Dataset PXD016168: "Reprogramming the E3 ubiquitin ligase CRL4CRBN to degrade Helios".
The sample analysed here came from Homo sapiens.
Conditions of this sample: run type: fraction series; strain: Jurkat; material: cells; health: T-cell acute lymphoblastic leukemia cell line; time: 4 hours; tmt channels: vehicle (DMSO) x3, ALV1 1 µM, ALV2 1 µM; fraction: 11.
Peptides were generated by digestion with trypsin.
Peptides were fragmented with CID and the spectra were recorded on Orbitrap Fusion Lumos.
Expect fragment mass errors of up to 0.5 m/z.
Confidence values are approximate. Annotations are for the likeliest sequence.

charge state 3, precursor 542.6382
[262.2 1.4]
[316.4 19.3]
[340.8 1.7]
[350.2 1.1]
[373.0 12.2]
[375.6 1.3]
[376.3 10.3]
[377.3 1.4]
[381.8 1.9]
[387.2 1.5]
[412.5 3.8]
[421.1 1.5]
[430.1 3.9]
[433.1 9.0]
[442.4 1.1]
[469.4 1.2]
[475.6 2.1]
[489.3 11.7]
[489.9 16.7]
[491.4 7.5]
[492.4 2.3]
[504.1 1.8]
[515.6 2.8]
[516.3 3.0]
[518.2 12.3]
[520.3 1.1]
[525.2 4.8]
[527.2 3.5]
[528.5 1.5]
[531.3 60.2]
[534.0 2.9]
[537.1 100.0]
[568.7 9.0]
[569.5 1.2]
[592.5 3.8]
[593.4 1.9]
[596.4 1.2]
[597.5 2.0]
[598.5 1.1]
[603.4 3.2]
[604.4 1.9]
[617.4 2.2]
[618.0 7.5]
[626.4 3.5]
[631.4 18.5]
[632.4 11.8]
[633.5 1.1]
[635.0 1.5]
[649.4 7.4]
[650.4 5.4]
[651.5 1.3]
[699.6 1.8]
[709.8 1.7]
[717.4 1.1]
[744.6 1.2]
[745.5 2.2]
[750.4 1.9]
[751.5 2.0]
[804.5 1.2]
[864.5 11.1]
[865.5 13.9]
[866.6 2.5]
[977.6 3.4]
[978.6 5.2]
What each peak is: 373.0 y5-H2O^2+, 376.3 y1, 377.3 y1 M+1, 433.1 b5^2+, 489.3 b6^2+, 491.4 y2, 492.4 y2 M+1, 518.2 b7^2+, 537.1 prec-H2O^3+, 568.7 b8^2+, 592.5 y3, 593.4 y3 M+1, 603.4 b3, 631.4 y4-H2O, 649.4 y4, 745.5 y5-NH3, 864.5 b5, 977.6 b6
What it could be: {"(tmt)-LMEFNLGTDK(tmt)": "secure"}
Formula: C67[13C]8H122N14[15N]2O21S
Error: +1.7 ppm
Share of listed intensity explained: 51%
Backbone bonds with an ion: 6 of 9
Organism: Homo sapiens